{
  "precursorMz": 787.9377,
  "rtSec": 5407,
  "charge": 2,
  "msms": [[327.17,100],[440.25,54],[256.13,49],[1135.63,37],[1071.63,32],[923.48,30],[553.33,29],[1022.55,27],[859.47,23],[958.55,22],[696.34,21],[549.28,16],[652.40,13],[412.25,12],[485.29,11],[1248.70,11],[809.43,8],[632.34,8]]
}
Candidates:
1) [Formyl]-VQAILVNIFGGIM[Oxidation]R	90%
Bonds covered: 8 of 13
Protein match: Succinate--CoA ligase [ADP-forming] subunit beta, mitochondrial (Sucla2, Q9Z2I9)
Position in protein: 370-383
Species: Mus musculus
Observed mass: 1573.861 Da
Order not fixed by the main ion series: V1-Q2, G10-R14
Fragment annotation: b2 (256.13) | b3 (327.17) | a4 (412.25) | b4 (440.25) | y5-CH4SO (485.29) | y5 (549.28) | b5 (553.33) | b6 (652.40) | y6 (696.34) | y7 (809.43) | y8-CH4SO (859.47) | y8 (923.48) | y9-CH4SO (958.55) | y9 (1022.55) | y10-CH4SO (1071.63) | y10 (1135.63)

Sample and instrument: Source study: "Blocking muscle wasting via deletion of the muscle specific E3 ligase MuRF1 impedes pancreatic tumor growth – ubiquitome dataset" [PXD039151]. Taxon: Mus musculus. The study asks whether the muscle-specific E3 ubiquitin ligase MuRF1 is required for muscle wasting caused by pancreatic cancer. Wild-type and MuRF1 knockout mice received orthotopic KPC pancreatic tumor cells or saline (sham), and tibialis anterior muscles were collected over tumor progression. This dataset covers the ubiquitinome, measured on pooled muscle samples per group. Digest: trypsin. Fragmentation: HCD; instrument: Orbitrap Fusion Lumos.